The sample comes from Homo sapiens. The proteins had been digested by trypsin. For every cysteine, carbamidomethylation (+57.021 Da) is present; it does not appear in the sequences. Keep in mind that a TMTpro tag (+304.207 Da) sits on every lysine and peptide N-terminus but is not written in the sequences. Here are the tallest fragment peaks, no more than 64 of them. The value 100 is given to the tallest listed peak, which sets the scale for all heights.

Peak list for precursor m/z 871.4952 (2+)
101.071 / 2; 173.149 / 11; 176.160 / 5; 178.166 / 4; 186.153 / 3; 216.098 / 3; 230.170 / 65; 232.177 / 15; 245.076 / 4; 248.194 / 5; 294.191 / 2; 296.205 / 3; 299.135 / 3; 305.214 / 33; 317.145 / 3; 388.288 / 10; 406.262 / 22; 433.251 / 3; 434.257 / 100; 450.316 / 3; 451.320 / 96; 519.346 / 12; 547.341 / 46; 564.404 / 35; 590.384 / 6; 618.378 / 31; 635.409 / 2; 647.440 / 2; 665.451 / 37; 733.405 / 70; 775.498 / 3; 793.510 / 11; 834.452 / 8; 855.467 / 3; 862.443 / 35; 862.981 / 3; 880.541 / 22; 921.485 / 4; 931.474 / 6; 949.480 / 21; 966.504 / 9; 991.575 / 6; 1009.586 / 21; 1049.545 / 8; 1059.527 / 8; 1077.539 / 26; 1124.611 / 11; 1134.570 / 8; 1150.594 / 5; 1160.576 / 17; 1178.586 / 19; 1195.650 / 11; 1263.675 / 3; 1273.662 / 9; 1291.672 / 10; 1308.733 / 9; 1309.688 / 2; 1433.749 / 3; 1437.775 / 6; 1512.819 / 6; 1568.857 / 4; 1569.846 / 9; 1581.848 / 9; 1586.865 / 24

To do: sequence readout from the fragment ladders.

Precursor m/z 871.4952, charge 2+, neutral mass 1740.976 Da.

y ladder, starting at 19.018 for water plus a proton, read from the C-terminus:
y1 451.320: +432.302 = K(+304.21)
y2 564.404: +113.084 = L/I
y3 665.451: +101.047 = T
y4 793.510: +128.059 = Q
y5 880.541: +87.031 = S
y6 1009.586: +129.045 = E
y7 1124.611: +115.025 = D
y8 1195.650: +71.039 = A
y9 1308.733: +113.083 = L/I
MH+ exceeds the last y ion by 433.25, corresponding to E with the terminal +304.21

Reading from the N-terminal end, the b series starts at a proton (1.007):
b1 434.257: +433.250 = E with the terminal +304.21
b2 547.341: +113.084 = L/I
b3 618.378: +71.037 = A
b4 733.405: +115.027 = D
b5 862.443: +129.038 = E
b6 949.480: +87.037 = S
b7 1077.539: +128.059 = Q
b8 1178.586: +101.047 = T
b9 1291.672: +113.086 = L/I
From the final b ion to the full peptide (MH+, water subtracted): 432.30 = K(+304.21)

Record: peptide ELADESQTLK, matched; mass 1740.975 Da, calculated. Note that the steps do not separate L from I.

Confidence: 99%
Identified fragments:
mz,ion
101.071,imm(Q)
216.098,SQ internal
245.076,DE internal
299.135,SQT-H2O internal
305.214,cleaved tag
317.145,SQT internal
406.262,a1
434.257,b1
451.320,y1
519.346,a2
547.341,b2
564.404,y2
590.384,a3
618.378,b3
647.440,y3-H2O
665.451,y3
733.405,b4
775.498,y4-H2O
793.510,y4
834.452,a5
862.443,b5
862.981,p-NH3 2+
880.541,y5
921.485,a6
931.474,b6-H2O
949.480,b6
991.575,y6-H2O
1009.586,y6
1049.545,a7
1059.527,b7-H2O
1077.539,b7
1124.611,y7
1150.594,a8
1160.576,b8-H2O
1178.586,b8
1195.650,y8
1263.675,a9
1273.662,b9-H2O
1291.672,b9
1308.733,y9